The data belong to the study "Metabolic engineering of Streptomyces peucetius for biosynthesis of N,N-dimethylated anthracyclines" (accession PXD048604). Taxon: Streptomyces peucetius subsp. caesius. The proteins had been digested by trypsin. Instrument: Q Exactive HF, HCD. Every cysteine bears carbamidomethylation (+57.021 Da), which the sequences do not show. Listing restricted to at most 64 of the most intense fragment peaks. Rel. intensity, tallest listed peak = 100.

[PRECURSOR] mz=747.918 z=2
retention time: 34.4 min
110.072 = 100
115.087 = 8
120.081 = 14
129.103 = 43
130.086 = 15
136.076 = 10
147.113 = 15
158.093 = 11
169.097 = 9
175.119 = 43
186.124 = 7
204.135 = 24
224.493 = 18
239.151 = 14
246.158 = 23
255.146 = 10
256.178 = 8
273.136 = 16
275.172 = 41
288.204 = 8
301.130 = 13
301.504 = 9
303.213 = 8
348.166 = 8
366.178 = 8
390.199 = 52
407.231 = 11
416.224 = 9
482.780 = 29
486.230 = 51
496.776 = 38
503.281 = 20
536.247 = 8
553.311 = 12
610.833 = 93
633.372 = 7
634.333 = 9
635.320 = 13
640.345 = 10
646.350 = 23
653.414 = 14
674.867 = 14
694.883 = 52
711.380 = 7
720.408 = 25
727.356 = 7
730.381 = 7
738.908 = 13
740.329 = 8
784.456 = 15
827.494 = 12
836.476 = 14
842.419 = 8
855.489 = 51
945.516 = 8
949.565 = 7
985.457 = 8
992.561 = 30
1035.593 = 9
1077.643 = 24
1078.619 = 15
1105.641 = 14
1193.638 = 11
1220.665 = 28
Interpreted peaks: 110.072 is immonium H, 129.103 is y1-H2O, 130.086 is y1-NH3, 147.113 is y1, 186.124 is y2-H2O, 204.135 is y2, 239.151 is b2-NH3, 256.178 is b2, 275.172 is y3, 366.178 is int HID, 390.199 is y4, 496.776 is b9++, 503.281 is y5, 553.311 is b10++, 610.833 is b11++, 640.345 is y6, 646.350 is b12++, 653.414 is b6, 674.867 is b13++, 711.380 is y7, 738.908 is parent-H2O++, 784.456 is b7, 827.494 is a8, 842.419 is y8, 855.489 is b8, 992.561 is b9, 1077.643 is a10, 1105.641 is b10, 1220.665 is b11
First choice: VRNIGIMAHIDAGK [99%]
Theoretical neutral mass: 1493.8137 Da
Explained intensity: 59%
Measured neutral mass: 1493.821 Da
Residues the ladder does not order: V1-R2, N3-I6